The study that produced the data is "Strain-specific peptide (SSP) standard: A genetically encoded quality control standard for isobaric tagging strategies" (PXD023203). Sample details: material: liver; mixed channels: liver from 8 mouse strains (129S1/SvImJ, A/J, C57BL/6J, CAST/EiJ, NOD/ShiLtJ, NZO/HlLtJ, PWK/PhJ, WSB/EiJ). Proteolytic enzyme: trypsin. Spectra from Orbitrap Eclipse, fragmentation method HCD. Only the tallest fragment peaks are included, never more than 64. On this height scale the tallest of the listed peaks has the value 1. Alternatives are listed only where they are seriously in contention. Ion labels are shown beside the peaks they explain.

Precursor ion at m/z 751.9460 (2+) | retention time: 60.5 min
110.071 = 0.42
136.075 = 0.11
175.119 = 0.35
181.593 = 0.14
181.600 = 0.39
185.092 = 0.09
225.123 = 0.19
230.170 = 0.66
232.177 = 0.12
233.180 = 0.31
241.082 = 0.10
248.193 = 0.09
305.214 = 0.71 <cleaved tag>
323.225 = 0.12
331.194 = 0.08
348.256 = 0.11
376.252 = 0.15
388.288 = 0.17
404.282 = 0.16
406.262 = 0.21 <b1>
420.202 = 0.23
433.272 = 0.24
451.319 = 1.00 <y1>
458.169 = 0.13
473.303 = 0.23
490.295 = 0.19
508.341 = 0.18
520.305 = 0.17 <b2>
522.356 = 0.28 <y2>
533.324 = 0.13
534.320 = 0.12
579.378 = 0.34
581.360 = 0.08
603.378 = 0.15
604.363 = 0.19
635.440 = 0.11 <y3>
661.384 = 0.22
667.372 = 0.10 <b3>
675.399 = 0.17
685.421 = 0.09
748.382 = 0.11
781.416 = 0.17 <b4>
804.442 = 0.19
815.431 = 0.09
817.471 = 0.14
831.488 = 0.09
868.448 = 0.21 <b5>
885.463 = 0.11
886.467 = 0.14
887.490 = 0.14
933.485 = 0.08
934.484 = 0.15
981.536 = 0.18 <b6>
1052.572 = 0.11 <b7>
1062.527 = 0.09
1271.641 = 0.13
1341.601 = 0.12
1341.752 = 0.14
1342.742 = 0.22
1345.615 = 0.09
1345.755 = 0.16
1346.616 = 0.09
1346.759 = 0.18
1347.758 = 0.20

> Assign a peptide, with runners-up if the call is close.
(+304.21)-TNFNSLAK(+304.21) (0.99)